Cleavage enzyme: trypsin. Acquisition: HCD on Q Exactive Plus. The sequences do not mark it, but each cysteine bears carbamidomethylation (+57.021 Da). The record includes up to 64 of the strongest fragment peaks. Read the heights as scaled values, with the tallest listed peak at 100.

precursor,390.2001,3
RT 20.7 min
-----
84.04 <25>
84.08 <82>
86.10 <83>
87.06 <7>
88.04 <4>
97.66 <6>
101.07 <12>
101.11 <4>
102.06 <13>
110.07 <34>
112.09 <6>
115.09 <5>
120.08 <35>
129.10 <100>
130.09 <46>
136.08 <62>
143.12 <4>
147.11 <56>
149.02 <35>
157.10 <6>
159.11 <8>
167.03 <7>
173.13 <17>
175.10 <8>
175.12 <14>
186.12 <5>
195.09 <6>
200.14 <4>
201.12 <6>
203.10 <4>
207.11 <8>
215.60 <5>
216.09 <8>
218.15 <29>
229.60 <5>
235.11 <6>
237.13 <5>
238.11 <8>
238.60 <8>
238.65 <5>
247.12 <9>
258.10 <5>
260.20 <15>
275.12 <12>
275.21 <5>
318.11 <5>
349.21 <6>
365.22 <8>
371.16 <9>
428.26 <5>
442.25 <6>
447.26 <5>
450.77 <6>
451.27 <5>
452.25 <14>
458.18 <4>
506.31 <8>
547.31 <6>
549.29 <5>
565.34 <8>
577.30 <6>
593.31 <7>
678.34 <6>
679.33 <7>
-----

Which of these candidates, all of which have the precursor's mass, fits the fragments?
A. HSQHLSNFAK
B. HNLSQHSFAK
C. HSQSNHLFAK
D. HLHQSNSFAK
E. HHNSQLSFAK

E - HHNSQLSFAK. The matched b and y ions number 3 for A, 4 for B, 3 for C, 4 for D and 8 for E.

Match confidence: 99%
Peak labels: y1 (147.11) | y2 (218.15) | y3 (365.22) | y4 (452.25) | y5 (565.34) | b2 (275.12) | b3²⁺ (195.09) | b4²⁺ (238.60) | y1-H2O (129.10) | y1-NH3 (130.09) | y2-H2O (200.14) | y2-NH3 (201.12) | b3-H2O (371.16) | b4-H2O (458.18) | b4-H2O²⁺ (229.60) | imm. Q-NH3 (84.04) | imm. K-NH3 (84.08) | imm. L/I (86.10) | imm. N (87.06) | imm. Q (101.07) | imm. K (101.11) | imm. H (110.07) | imm. F (120.08)